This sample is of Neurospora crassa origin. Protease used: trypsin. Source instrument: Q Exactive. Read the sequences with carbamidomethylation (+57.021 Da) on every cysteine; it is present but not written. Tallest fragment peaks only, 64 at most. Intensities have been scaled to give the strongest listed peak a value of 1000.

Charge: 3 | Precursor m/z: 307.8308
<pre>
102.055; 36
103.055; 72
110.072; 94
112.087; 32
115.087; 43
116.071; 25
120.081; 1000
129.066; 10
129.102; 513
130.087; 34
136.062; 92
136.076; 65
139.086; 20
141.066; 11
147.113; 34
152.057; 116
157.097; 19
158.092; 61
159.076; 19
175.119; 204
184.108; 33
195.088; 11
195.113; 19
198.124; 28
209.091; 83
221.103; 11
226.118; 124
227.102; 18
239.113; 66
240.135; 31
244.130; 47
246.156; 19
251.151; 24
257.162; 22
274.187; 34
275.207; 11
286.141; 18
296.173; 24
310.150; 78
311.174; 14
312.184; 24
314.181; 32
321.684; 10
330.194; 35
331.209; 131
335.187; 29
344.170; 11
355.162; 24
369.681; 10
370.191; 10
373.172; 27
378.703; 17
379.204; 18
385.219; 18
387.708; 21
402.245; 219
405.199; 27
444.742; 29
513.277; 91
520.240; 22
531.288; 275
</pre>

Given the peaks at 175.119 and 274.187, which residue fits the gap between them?
The distance between the peaks is 99.068, which fits the residue mass of valine (V), 99.068.

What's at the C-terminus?
R, that is, arginine.

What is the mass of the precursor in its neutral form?
(m/z − 1.00728) × 3 = 920.471 Da.

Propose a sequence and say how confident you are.
* FDKEAGVR | 99%

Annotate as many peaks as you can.
m/z 175.119: y1+
m/z 274.187: y2+
m/z 331.209: y3+
m/z 402.245: y4+
m/z 531.288: y5+
m/z 330.194: y6++
m/z 387.708: y7++
m/z 520.240: b4+
m/z 158.092: y1-NH3+
m/z 257.162: y2-NH3+
m/z 314.181: y3-NH3+
m/z 385.219: y4-NH3+
m/z 513.277: y5-H2O+
m/z 321.684: y6-NH3++
m/z 378.703: y7-H2O++
m/z 129.066: int(AG)
m/z 129.102: int(GV-CO)
m/z 157.097: int(GV)
m/z 244.130: int(DK)
m/z 355.162: int(DKE-H2O)
m/z 373.172: int(DKE)
m/z 102.055: immonium E
m/z 112.087: immonium R-NH3
m/z 120.081: immonium F